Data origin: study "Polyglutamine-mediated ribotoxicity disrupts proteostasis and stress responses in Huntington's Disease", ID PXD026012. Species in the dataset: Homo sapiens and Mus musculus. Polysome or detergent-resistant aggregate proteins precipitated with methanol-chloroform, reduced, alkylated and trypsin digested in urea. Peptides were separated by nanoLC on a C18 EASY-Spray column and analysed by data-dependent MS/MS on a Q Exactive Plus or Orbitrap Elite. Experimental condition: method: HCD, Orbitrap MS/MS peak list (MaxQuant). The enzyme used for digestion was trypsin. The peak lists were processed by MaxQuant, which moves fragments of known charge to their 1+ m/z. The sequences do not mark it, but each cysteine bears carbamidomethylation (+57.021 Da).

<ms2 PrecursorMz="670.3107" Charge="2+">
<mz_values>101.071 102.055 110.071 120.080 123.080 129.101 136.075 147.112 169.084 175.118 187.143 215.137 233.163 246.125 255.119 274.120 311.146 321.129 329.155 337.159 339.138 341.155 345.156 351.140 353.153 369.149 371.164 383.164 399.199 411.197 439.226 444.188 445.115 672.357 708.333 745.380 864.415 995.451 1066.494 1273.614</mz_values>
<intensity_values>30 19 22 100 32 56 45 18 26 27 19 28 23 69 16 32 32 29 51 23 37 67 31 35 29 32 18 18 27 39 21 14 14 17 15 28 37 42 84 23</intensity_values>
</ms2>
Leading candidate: CLAMDVQAFER
Match confidence: 0.90
Could also be: none
Monoisotopic mass: 1338.6060 Da; Intensity explained: 36%; Bond coverage: 4 of 10; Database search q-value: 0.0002; Measured neutral mass: 1338.607 Da; Order not shown by the fragments: C1-L2, D5-E10
Marked peaks: y1 = 175.118 | y7 = 864.415 | y8 = 995.451 | y9 = 1066.494 | b2 = 274.120 | b3 = 345.156 | a2 = 246.125 | Imm-Q = 101.071 | Imm-E = 102.055 | Imm-F = 120.080